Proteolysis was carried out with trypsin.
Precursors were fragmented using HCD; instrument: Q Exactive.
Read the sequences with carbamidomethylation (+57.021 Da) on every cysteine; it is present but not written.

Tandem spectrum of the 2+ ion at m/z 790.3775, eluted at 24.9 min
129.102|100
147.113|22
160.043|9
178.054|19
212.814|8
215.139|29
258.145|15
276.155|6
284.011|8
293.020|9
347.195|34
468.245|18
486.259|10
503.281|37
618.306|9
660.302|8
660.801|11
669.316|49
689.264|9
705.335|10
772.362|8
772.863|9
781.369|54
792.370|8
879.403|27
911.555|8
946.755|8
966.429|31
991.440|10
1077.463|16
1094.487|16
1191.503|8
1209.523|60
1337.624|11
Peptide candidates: {"EIKDQSSSSN(deam)GVAEK": 0.99}
Modifications: deamidation on N10
Monoisotopic mass: 1578.7373 Da
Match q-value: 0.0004
Precursor neutral mass: 1578.740 Da
Residues whose order the peaks leave open: E1-I2, G11-V12
Peak assignments: y(1)-H2O 129.102, y(1) 147.113, a(2) 215.139, y(2)-H2O 258.145, y(2) 276.155, y(3) 347.195, b(4)-H2O 468.245, b(4) 486.259, y(5) 503.281, y(6) 618.306, y(13)-H2O^2+ 660.302, y(13)-NH3^2+ 660.801, y(13)^2+ 669.316, y(7) 705.335, precursor-H2O^2+ 781.369, y(8) 792.370, y(9) 879.403, y(10) 966.429, b(10) 1077.463, y(11) 1094.487, y(12)-H2O 1191.503, y(12) 1209.523, y(13) 1337.624